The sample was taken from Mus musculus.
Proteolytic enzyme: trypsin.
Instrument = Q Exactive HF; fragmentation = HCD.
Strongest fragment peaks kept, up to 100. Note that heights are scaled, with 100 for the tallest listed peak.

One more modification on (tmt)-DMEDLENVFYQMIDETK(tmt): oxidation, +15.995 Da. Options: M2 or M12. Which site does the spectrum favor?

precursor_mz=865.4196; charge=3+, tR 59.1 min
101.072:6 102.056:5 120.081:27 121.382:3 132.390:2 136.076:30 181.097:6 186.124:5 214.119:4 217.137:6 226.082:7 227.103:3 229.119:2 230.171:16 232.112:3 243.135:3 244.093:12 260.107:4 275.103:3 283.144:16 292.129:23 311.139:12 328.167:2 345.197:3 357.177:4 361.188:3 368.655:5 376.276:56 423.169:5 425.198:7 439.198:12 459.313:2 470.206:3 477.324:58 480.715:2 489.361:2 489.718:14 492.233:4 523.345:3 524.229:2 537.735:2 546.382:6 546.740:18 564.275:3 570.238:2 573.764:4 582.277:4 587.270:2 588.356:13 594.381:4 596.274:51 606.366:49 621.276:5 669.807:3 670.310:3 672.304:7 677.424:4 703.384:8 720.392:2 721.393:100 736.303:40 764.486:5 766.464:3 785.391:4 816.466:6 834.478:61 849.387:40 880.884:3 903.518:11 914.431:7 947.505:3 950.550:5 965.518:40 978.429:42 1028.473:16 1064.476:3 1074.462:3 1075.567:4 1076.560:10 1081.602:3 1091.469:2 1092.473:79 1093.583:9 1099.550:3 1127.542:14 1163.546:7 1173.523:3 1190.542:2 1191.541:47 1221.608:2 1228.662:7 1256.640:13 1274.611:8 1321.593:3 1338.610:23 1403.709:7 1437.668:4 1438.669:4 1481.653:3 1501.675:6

For b6 at 978.429, b7 at 1092.473 and b8 at 1191.541, M2 gives a match and placement on M12 gives none. The answer is M2, corresponding to (tmt)-DM(ox)EDLENVFYQMIDETK(tmt).

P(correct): 99%
Assigned peaks:
- y1, 376.276
- y2, 477.324
- y3, 606.366
- y4, 721.393
- y5, 834.478
- y6, 965.518
- y7, 1093.583
- y8, 1256.640
- y9, 1403.709
- b1, 345.197
- b2, 492.233
- b3, 621.276
- b4, 736.303
- b5, 849.387
- b6, 978.429
- b7, 1092.473
- b8, 1191.541
- b9, 1338.610
- b10, 1501.675
- y2-H2O, 459.313
- y3-H2O, 588.356
- y4-H2O, 703.384
- y5-H2O, 816.466
- y6-H2O, 947.505
- y7-H2O, 1075.567
- y7-NH3, 1076.560
- b4-CH4SO, 672.304
- b5-CH4SO, 785.391
- b6-CH4SO, 914.431
- b7-CH4SO, 1028.473
- b7-H2O, 1074.462
- b8-CH4SO, 1127.542
- b8-H2O, 1173.523
- b9-CH4SO, 1274.611
- b9-NH3, 1321.593
- b10-CH4SO, 1437.668
- a7, 1064.476
- a8, 1163.546
- internal-NV-CO, 186.124
- internal-NV, 214.119
- internal-EN-H2O, 226.082
- internal-DL, 229.119
- internal-QM-CO, 232.112
- internal-LE, 243.135
- internal-EN, 244.093
- internal-QM, 260.107
- internal-FY-CO, 283.144
- internal-YQ, 292.129
- internal-FY, 311.139
- internal-LEN, 357.177
- internal-NVF, 361.188
- internal-YQM, 423.169
- internal-FYQ, 439.198
- internal-FYQM, 570.238
- imm. Q, 101.072
- imm. E, 102.056
- imm. F, 120.081
- imm. Y, 136.076
- intact tag, 230.171
- b10-CH4SO isotope, 1438.669